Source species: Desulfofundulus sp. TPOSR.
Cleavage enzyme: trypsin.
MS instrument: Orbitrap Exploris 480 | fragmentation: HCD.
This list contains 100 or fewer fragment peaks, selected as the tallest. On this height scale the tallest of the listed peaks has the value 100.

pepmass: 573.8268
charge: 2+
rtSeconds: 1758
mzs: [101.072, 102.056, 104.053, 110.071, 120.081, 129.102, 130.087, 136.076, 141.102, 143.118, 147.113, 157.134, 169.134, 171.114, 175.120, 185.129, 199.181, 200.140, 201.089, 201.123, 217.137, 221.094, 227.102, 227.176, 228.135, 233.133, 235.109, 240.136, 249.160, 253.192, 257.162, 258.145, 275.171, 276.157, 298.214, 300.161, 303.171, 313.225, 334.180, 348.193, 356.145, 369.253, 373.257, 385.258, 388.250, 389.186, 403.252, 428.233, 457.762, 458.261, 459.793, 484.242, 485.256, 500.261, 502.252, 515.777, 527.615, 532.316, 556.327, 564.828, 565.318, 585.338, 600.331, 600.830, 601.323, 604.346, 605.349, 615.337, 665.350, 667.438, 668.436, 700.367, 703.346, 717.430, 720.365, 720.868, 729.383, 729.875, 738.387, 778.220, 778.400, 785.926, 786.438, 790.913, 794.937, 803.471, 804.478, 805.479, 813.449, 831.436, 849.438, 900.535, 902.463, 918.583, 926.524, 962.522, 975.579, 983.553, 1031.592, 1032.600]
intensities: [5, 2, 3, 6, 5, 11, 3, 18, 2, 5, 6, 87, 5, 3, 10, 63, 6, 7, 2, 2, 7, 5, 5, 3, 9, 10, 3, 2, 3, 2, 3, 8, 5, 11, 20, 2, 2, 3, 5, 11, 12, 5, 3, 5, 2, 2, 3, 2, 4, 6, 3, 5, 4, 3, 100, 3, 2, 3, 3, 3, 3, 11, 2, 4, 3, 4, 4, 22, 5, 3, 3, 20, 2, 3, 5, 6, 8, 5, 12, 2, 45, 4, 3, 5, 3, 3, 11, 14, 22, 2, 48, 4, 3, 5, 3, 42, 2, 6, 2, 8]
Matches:
1. AILAYLPEEK (99%)
Modifications: none; Formula: C54H87N11O16; Calculated mass: 1145.6332 Da; Explained intensity: 60%; Cleavages seen: 7 of 9; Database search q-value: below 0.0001; Neutral mass: 1145.639 Da
Assignments: 502.252 -> y4; 157.134 -> a2; 185.129 -> b2; 849.438 -> y7; 778.400 -> y6; 962.522 -> y8; 615.337 -> y5; 298.214 -> b3; 136.076 -> imm. Y; 356.145 -> internal-PEE; 348.193 -> internal-LAY; 129.102 -> y1-H2O; 276.157 -> y2; 258.145 -> y2-H2O; 147.113 -> y1; 199.181 -> internal-IL-CO; 369.253 -> b4; 484.242 -> y4-H2O; 227.102 -> internal-PE; 565.318 -> parent-NH3++; 227.176 -> internal-IL; 130.087 -> y1-NH3; 532.316 -> b5; 235.109 -> internal-AY; 831.436 -> y7-H2O; 102.056 -> imm. E